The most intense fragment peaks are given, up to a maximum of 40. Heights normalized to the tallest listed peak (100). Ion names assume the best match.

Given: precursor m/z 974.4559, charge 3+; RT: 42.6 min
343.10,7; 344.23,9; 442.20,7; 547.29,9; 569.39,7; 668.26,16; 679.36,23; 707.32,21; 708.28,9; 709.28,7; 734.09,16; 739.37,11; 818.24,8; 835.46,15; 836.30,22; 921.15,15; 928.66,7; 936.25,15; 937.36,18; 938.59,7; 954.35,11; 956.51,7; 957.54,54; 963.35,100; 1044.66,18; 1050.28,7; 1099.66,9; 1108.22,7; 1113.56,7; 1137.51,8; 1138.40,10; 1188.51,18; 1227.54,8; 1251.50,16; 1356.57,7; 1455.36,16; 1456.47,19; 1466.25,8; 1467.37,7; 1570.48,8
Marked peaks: b13^2+ = 836.30; y6 = 707.32; b19^2+ = 1188.51; y11 = 1251.50; y13^2+ = 734.09; y7 = 835.46; y8 = 936.25; b5 = 739.37; b1 = 344.23; y5 = 547.29; y6 isotope = 708.28; b9 = 1227.54; y10 = 1137.51; y7-NH3 = 818.24; b10 = 1356.57; b18^2+ = 1108.22; y9 = 1050.28; b8 = 1113.56
Top candidate: [+229.1629]-NPQVASTWNEVNTNSNTQC[+57.0215]GSNNR
Certainty: confident
Also possible: none
Monoisotopic mass: 2920.3321 Da; Bonds covered: 13 of 23; Protein match: Pericentriolar material 1 protein (Pcm1, Q9R0L6); Taxon: Mus musculus; Precursor neutral mass: 2920.346 Da

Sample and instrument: Species listed for the study: Homo sapiens and Mus musculus. Recorded for this sample: material: hippocampus; tmt channels: Ubqln2 knockout and wild type littermates mixed; method: TMT10-plex SPS-MS3, Orbitrap Fusion; fraction: 2. Protein cleavage by trypsin. Fragmentation type: CID. MS2 resolution: low (0.5 m/z tolerance).